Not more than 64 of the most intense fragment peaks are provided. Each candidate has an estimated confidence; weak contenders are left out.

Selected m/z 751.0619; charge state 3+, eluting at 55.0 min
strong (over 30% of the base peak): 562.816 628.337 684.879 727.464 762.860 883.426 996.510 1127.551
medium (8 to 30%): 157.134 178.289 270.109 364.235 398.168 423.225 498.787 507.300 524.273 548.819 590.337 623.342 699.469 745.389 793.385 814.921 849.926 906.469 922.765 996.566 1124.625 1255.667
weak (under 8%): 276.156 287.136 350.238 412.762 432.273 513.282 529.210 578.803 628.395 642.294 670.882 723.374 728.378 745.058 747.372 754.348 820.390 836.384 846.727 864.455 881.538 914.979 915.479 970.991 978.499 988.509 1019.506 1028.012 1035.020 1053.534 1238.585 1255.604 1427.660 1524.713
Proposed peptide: FKRPVVPGDQMIMEVTFEK, probability 99%
Molecular formula: C102H163N25O28S2 | Share of listed intensity explained: 82% | Bonds covered: 13 of 18 | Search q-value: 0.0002 | Observed mass: 2250.164 Da | Order taken from the database: F1-R3, P4-V5, M13-E14, E18-K19
Annotated peaks: [(276.156, "y2"), (423.225, "y3"), (524.273, "y4"), (623.342, "y5"), (883.426, "y7"), (996.510, "y8"), (1127.551, "y9"), (1255.604, "y10"), (1427.660, "y12"), (1524.713, "y13"), (762.860, "y13^2+"), (432.273, "b3"), (628.395, "b5"), (727.464, "b6"), (364.235, "b6^2+"), (412.762, "b7^2+"), (881.538, "b8"), (996.566, "b9"), (498.787, "b9^2+"), (1124.625, "b10"), (562.816, "b10^2+"), (1255.667, "b11"), (628.337, "b11^2+"), (684.879, "b12^2+"), (814.921, "b14^2+"), (864.455, "b15^2+"), (914.979, "b16^2+"), (988.509, "b17^2+"), (978.499, "y8-H2O"), (1238.585, "y10-NH3"), (754.348, "y13-NH3^2+"), (906.469, "b16-NH3^2+"), (699.469, "a6"), (745.058, "prec-H2O^3+"), (745.389, "prec-NH3^3+"), (270.109, "internal PGD"), (398.168, "internal PGDQ"), (529.210, "internal PGDQM"), (642.294, "internal PGDQMI"), (915.479, "b16^2+ isotope")]

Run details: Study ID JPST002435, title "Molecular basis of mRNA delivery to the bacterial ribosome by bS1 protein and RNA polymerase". Sample from Escherichia coli. Proteolytic enzyme: trypsin. Precursors were fragmented using HCD; instrument: Orbitrap Fusion Lumos.